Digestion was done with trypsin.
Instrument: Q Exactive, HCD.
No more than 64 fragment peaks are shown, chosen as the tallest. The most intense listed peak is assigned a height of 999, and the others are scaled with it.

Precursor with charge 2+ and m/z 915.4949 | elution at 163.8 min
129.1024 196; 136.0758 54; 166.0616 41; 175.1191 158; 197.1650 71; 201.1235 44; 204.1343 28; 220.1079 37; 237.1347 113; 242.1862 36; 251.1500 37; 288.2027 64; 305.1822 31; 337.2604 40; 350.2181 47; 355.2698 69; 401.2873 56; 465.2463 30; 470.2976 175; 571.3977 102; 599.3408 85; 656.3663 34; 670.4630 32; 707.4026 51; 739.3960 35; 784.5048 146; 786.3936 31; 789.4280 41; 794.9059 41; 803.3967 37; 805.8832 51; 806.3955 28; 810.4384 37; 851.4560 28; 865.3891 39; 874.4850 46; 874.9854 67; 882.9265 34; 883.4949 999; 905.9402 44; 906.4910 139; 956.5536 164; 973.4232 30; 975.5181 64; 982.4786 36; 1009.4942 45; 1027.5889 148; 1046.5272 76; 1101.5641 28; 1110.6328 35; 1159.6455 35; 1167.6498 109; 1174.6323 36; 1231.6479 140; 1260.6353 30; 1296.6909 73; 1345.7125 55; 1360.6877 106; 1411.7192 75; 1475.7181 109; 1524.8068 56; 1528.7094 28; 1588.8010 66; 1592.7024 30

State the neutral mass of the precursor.
The value is 1828.975 Da, the product of (m/z − 1.00728) and 2.

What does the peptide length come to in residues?
It has 17 residues.

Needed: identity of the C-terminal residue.
Arginine, R.

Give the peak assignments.
y1 +R: 175.1191
y2 +L: 288.2027
y3 +L: 401.2873
y5 +GL: 571.3977
y6 +V: 670.4630
y7 +N: 784.5048
y9 +GD: 956.5536
y10 +A: 1027.5889
y11 +M[+15.9949]: 1174.6323
y12 +G: 1231.6479
y13 +E: 1360.6877
y14 +D: 1475.7181
y15 +L: 1588.8010
y15 2+: 794.9059
y16 2+ +L: 851.4560
b2 +KL: 242.1862
b3 +L: 355.2698
b4 +D: 470.2976
b5 +E: 599.3408
b6 +G: 656.3663
b7 +M[+15.9949]: 803.3967
y11-CH4SO: 1110.6328
y12-CH4SO: 1167.6498
y13-CH4SO: 1296.6909
y14-CH4SO: 1411.7192
y15-CH4SO: 1524.8068
y15-NH3 2+: 786.3936
b3-H2O: 337.2604
b7-CH4SO: 739.3960
b8-CH4SO: 810.4384
b10-CH4SO: 982.4786
precursor-CH4SO 2+: 883.4949
precursor-H2O 2+: 906.4910

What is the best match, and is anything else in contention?
KLLDEGM[+15.9949]AGDNVGLLLR
How sure: 99%

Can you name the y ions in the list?
y1, y2, y3, y5, y6, y7, y9, y10, y11, y12, y13, y14, y15 and y16.

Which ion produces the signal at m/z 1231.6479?
m/z 1231.6479 is labelled y12, which refers to the last 12 residues (GMAGDNVGLLLR), charge 1+.